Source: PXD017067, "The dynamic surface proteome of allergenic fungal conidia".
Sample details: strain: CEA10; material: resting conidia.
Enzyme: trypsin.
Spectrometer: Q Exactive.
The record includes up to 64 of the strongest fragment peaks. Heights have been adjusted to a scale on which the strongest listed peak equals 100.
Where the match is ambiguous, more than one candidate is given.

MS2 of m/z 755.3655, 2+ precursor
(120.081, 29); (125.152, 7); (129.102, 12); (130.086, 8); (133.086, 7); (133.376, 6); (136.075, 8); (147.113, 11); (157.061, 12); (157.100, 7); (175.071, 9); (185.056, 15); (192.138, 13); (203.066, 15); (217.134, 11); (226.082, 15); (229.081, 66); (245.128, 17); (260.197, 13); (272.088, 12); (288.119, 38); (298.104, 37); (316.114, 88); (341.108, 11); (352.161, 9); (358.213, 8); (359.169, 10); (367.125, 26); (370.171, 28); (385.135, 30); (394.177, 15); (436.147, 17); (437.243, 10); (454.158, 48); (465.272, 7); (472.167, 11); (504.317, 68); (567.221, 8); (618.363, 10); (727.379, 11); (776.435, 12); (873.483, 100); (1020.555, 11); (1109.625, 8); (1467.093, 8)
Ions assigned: {"y1 +K": 147.11, "y2 +L": 260.20, "y4 +PF": 504.32, "y5 +N": 618.36, "y7 +GT": 776.44, "y8 +P": 873.48, "y8++": 437.24, "y9 +F": 1020.56, "b2 +[Acetyl]-AD": 229.08, "b3 +S": 316.11, "y1-H2O": 129.10, "y1-NH3": 130.09, "b3-H2O": 298.10, "b4-H2O": 385.14, "b5-H2O": 472.17, "a3": 288.12, "SS-H2O internal": 157.06, "SS internal": 175.07, "DS-H2O internal": 185.06, "DS internal": 203.07, "FP-CO internal": 217.13, "FP internal": 245.13, "PFL internal": 358.21, "NPF internal": 359.17, "PGTN internal": 370.17, "Imm-F": 120.08}
Top hit: [Acetyl]-ADSSSFPGTNPFLK, probability 99%
Modifications: acetylation on the N-terminus | Molecular formula: C68H100N16O23 | Calculated mass: 1508.7147 Da | Intensity explained: 74% | Backbone bonds with an ion: 9 of 13